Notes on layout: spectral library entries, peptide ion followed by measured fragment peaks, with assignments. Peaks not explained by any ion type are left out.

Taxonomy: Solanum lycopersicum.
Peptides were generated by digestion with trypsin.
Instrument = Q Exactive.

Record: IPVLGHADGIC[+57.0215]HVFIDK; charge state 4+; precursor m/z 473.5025
BEGIN PEAKS
* 110.07; 100% (immonium H)
* 120.08; 52% (immonium F)
* 129.10; 39% (y1-18)
* 130.09; 32% (y1-17)
* 133.04; 21% (immonium C(cam))
* 147.11; 51% (y1)
* 167.09; 10% (int GH-28)
* 169.13; 98% (int PV-28)
* 183.15; 9% (a2)
* 195.09; 21% (int GH)
* 197.13; 39% (int PV)
* 262.14; 57% (y2)
* 308.17; 14% (int LGH)
* 375.22; 17% (y3)
* 397.17; 10% (int C[+57.0215]HV)
* 459.73; 13% (y7(2+))
* 471.23; 16% (y12(3+))
* 490.24; 9% (y13(3+))
* 490.57; 10% (y13(3+) isotope)
* 522.29; 38% (y4)
* 527.93; 20% (y14(3+))
* 621.36; 22% (y5)
* 706.34; 10% (y12(2+))
* 734.85; 13% (y13(2+))
* 758.42; 16% (y6)
* 791.40; 13% (y14(2+))
* 860.46; 13% (b9)
* 918.45; 14% (y7)
* 1203.58; 9% (y10)
* 1274.62; 13% (y11)
END PEAKS
Est. probability: 0.99